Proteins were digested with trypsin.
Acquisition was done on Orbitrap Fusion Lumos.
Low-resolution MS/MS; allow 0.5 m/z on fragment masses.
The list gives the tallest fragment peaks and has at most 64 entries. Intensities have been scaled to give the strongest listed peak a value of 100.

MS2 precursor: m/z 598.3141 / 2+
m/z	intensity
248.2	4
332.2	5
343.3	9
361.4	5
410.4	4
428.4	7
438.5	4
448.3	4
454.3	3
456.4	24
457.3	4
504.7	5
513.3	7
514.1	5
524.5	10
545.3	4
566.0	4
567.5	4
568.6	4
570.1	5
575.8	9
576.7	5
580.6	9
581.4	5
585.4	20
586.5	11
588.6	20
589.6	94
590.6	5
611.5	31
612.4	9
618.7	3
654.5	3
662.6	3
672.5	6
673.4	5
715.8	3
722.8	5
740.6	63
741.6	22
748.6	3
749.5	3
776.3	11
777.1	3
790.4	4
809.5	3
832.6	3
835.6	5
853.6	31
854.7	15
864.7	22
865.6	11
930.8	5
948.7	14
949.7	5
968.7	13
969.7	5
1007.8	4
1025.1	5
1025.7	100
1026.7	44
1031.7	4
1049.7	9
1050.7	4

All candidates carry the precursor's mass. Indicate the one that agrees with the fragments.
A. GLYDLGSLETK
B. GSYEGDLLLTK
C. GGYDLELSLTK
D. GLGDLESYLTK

Which one? D, GLGDLESYLTK. Matched b and y ions: 6 for A, 7 for B, 8 for C and 17 for D.

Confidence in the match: 99%
Ions assigned: y2+ = 248.2 | b4+ = 343.3 | y3+ = 361.4 | a5+ = 428.4 | b5-H2O+ = 438.5 | b5+ = 456.4 | b5+ isotope = 457.3 | y4+ = 524.5 | b6-H2O+ = 567.5 | y10++ = 570.1 | b6+ = 585.4 | prec-H2O++ = 589.6 | y5+ = 611.5 | y5+ isotope = 612.4 | b7-H2O+ = 654.5 | b7+ = 672.5 | y6+ = 740.6 | y6+ isotope = 741.6 | y7+ = 853.6 | y7+ isotope = 854.7 | b9+ = 948.7 | b9+ isotope = 949.7 | y8+ = 968.7 | y8+ isotope = 969.7 | y9+ = 1025.7 | y9+ isotope = 1026.7 | b10-H2O+ = 1031.7 | b10+ = 1049.7 | b10+ isotope = 1050.7